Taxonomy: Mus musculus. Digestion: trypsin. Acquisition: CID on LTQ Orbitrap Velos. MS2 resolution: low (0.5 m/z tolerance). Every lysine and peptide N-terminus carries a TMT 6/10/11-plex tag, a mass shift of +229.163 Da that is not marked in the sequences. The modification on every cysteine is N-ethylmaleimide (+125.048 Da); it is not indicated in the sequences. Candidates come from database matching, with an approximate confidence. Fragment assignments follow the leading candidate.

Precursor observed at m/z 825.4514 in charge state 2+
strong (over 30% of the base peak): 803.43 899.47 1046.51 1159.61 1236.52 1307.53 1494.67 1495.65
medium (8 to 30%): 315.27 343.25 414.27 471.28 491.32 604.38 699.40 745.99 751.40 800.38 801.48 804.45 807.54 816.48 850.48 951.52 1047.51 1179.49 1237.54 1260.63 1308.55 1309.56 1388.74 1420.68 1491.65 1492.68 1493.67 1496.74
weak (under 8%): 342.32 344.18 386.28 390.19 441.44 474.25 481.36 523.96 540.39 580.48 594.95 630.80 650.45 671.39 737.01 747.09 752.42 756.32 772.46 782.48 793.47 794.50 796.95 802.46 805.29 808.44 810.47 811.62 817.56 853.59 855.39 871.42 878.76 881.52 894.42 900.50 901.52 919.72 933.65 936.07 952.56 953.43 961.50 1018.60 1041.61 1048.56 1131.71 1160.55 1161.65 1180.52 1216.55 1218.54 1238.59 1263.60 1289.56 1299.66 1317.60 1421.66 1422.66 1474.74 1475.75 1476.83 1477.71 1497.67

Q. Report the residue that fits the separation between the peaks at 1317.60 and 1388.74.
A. The gap amounts to 71.14; the matching residue is alanine (A) at residue mass 71.04.

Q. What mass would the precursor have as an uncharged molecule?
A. The calculation (m/z − 1.00728) × 2 returns 1648.888 Da.

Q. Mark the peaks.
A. 390.19 -> y4 | 491.32 -> y5 +T | 604.38 -> y6 +I | 751.40 -> y7 +F | 850.48 -> y8 +V | 951.52 -> y9 +T | 1179.49 -> y10 +C | 1236.52 -> y11 +G | 1307.53 -> y12 +A | 343.25 -> b1 +L | 414.27 -> b2 +A | 471.28 -> b3 +G | 699.40 -> b4 +C | 800.38 -> b5 +T | 899.47 -> b6 +V | 1046.51 -> b7 +F | 1159.61 -> b8 +I | 1260.63 -> b9 +T | 1317.60 -> b10 +G | 1388.74 -> b11 +A | 1475.75 -> b12 +S | 474.25 -> y5-NH3 | 1218.54 -> y11-H2O | 1289.56 -> y12-H2O | 782.48 -> b5-H2O | 881.52 -> b6-H2O | 1299.66 -> b10-H2O | 315.27 -> a1 | 386.28 -> a2 | 671.39 -> a4 | 772.46 -> a5 | 871.42 -> a6 | 816.48 -> prec-H2O^2 | 752.42 -> y7+i | 801.48 -> b5+i | 900.50 -> b6+i | 952.56 -> y9+i | 1047.51 -> b7+i | 1160.55 -> b8+i | 1180.52 -> y10+i | 1237.54 -> y11+i | 1308.55 -> y12+i | 1476.83 -> b12+i

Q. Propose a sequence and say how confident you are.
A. {"LAGCTVFITGASR": "very high"}

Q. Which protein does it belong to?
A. Hydroxysteroid dehydrogenase-like protein 2 (Hsdl2, Q2TPA8), residues 8 to 20; it is shared, with other genes numbering 1.

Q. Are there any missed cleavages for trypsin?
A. Missed cleavages: none.

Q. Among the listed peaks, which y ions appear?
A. y4, y5, y6, y7, y8, y9, y10, y11 and y12.